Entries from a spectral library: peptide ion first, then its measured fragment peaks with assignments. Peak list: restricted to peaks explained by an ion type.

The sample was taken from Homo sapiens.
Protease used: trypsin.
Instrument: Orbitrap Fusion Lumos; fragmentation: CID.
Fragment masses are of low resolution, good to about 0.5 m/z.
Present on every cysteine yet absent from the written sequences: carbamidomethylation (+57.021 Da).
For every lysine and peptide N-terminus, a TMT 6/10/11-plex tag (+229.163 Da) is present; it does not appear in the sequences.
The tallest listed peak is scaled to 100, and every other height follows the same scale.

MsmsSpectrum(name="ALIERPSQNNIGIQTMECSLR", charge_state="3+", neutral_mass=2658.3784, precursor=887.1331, mass=[656.32, 664.33, 676.95, 733.42, 762.07, 795.45, 812.50, 818.70, 876.26, 881.36, 1024.49, 1062.98, 1067.09, 1123.56, 1143.15, 1180.28, 1194.63, 1195.72, 1243.19, 1307.61], y=[47, 28, 56, 57, 100, 50, 34, 47, 45, 51, 39, 44, 30, 37, 32, 97, 83, 35, 50, 28], assignment=["b4", "y5", "b10^2", "b11^2", "b12^2", "y6", "b5", "b13^2", "y15^2", "parent-18^3", "y8", "b17^2", "y18^2", "y19^2", "b18^2", "y20^2", "y10", "y10 M+1", "b20^2", "y11"])
Match confidence: secure, 99%